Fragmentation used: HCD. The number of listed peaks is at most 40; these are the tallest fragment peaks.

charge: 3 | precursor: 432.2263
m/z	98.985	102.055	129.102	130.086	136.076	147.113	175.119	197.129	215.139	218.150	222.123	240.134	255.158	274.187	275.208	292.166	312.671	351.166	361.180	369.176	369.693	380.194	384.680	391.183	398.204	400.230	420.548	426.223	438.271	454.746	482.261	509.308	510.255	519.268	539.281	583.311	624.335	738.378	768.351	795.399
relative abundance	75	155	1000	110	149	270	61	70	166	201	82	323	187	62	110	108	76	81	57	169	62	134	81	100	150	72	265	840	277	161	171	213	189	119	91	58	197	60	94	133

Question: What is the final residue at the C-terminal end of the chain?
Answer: Lysine, K.

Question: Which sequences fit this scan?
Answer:
* EKELGNDAYKK - 99%

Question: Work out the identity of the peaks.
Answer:
m/z 102.055: a1
m/z 129.102: y1-H2O
m/z 130.086: y1-NH3
m/z 136.076: immonium Y
m/z 147.113: y1
m/z 240.134: b2-H2O
m/z 255.158: y4++
m/z 275.208: y2
m/z 292.166: internal-YK
m/z 312.671: y5++
m/z 361.180: y6-NH3++
m/z 369.176: b3-H2O
m/z 369.693: y6++
m/z 384.680: b7-H2O++
m/z 398.204: y7++
m/z 426.223: parent-H2O+++
m/z 438.271: y3
m/z 454.746: y8++
m/z 482.261: b4-H2O
m/z 509.308: y4
m/z 519.268: y9++
m/z 539.281: b5-H2O
m/z 583.311: y10++
m/z 624.335: y5
m/z 738.378: y6
m/z 768.351: b7-H2O
m/z 795.399: y7